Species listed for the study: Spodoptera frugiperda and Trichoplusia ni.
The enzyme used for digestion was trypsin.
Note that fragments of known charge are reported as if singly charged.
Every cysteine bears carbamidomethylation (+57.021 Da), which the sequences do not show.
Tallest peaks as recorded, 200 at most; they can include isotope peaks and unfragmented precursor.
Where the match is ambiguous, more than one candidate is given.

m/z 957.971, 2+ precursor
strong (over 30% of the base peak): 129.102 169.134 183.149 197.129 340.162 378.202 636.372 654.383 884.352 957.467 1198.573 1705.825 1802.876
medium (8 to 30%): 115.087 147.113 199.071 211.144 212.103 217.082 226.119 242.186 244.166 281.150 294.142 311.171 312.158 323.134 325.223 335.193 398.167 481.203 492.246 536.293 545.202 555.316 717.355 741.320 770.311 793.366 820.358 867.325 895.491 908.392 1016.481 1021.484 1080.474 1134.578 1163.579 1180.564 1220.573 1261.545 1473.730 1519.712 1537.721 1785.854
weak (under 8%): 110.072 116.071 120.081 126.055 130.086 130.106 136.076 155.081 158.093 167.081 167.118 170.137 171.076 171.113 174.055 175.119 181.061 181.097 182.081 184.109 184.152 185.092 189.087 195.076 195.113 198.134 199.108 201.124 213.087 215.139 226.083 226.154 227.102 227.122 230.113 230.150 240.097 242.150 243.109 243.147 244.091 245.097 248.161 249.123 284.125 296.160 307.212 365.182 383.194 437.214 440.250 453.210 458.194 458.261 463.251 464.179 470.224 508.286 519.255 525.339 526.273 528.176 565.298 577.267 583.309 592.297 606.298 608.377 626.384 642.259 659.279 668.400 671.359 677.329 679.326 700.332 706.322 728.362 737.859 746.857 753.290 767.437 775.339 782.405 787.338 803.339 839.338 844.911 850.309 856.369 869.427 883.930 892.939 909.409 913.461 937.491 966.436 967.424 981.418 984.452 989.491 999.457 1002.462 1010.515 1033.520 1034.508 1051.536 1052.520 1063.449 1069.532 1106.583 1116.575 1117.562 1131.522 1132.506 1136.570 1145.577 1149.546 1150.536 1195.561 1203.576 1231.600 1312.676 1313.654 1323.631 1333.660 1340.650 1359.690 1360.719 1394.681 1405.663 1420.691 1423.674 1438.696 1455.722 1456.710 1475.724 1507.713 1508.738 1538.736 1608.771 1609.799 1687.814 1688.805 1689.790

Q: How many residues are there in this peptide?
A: A total of 17 residues.

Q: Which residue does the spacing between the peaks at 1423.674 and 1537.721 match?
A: The interval measures 114.047 and matches asparagine (N), residue mass 114.043.

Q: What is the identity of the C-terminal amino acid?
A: The residue is tyrosine (Y).

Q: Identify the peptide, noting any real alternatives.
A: ESLKPVPGENM[+15.9949]PQNPVY
Probability correct: 0.99

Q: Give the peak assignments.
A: 136.08 is imm(Y), 182.08 is y(1), 189.09 is a(2), 199.07 is b(2)-H2O, 217.08 is b(2), 281.15 is y(2), 284.13 is int PGE, 311.17 is int NPV, 312.16 is b(3)-H2O, 325.22 is int KPV, 340.16 is int PQN, 378.20 is y(3), 383.19 is int VPGE, 398.17 is int PGEN, 437.21 is int PQNP, 440.25 is b(4)-H2O, 458.26 is b(4), 492.25 is y(4), 526.27 is b(10)²⁺, 545.20 is int PGENM[+15.9949], 555.32 is b(5), 626.38 is a(6), 636.37 is b(6)-H2O, 642.26 is int PGENM[+15.9949]P, 654.38 is b(6), 700.33 is y(6)-NH3, 717.36 is y(6), 937.49 is b(9), 1033.52 is b(10)-H2O, 1034.51 is b(10)-NH3, 1051.54 is b(10), 1134.58 is b(11)-CH4SO, 1180.56 is b(11)-H2O, 1198.57 is b(11), 1261.55 is y(11), 1359.69 is b(13)-CH4SO, 1405.66 is b(13)-H2O, 1423.67 is b(13), 1473.73 is b(14)-CH4SO, 1519.71 is b(14)-H2O, 1537.72 is b(14), 1538.74 is b(14) isotope

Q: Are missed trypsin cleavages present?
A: Zero missed sites.

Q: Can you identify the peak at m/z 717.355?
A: For m/z 717.355, the assignment is y(6): the last 6 residues (PQNPVY), charge 1+.

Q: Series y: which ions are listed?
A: y1, y2, y3, y4, y6 and y11.